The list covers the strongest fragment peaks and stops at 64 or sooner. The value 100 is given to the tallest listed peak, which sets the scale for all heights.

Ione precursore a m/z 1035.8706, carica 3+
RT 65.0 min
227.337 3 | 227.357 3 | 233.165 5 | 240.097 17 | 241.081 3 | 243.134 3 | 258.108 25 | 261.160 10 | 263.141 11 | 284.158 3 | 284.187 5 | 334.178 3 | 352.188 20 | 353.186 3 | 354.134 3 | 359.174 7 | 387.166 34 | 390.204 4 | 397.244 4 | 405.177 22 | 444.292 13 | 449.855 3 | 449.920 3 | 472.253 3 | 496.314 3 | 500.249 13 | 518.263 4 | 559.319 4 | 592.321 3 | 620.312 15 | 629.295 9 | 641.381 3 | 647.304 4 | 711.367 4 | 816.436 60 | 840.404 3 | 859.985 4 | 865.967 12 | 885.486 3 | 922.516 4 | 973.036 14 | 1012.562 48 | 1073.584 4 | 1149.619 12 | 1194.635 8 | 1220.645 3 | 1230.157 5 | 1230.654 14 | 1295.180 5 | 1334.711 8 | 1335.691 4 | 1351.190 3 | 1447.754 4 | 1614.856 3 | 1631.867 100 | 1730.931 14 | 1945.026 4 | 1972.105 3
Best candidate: EQFLEAGGESLTLVPSLNAHPAWVDAVVR
Estimated confidence: 0.99
Precursor error: -1.0 ppm | Share of listed intensity explained: 81% | Bonds covered: 15 of 28 | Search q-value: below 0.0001 | Precursor neutral mass: 3104.590 Da
Peak assignments: 233.17 [int FL-CO]; 240.10 [b2-H2O]; 241.08 [b2-NH3]; 243.13 [int LE]; 258.11 [b2]; 261.16 [int FL]; 284.16 [int VPS]; 387.17 [b3-H2O]; 390.20 [int FLE]; 397.24 [int LVPS]; 405.18 [b3]; 444.29 [y4]; 500.25 [b4-H2O]; 518.26 [b4]; 559.32 [y5]; 620.31 [int PSLNAH]; 629.30 [b5-H2O]; 647.30 [b5]; 816.44 [y15²⁺]; 865.97 [y16²⁺]; 922.52 [y17²⁺]; 973.04 [y18²⁺]; 1012.56 [y9]; 1149.62 [y10]; 1194.64 [y23²⁺]; 1220.65 [y11]; 1230.16 [y24²⁺]; 1230.65 [y24²⁺ 13C]; 1334.71 [y12]; 1614.86 [y15-NH3]; 1631.87 [y15]; 1730.93 [y16]

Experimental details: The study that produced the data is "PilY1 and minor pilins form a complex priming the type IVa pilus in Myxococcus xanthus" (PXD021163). Organism: Myxococcus xanthus DK 1622. Recorded for this sample: strain: DK1622 derivative. Peptides were produced with trypsin as the protease. Spectra from Q Exactive.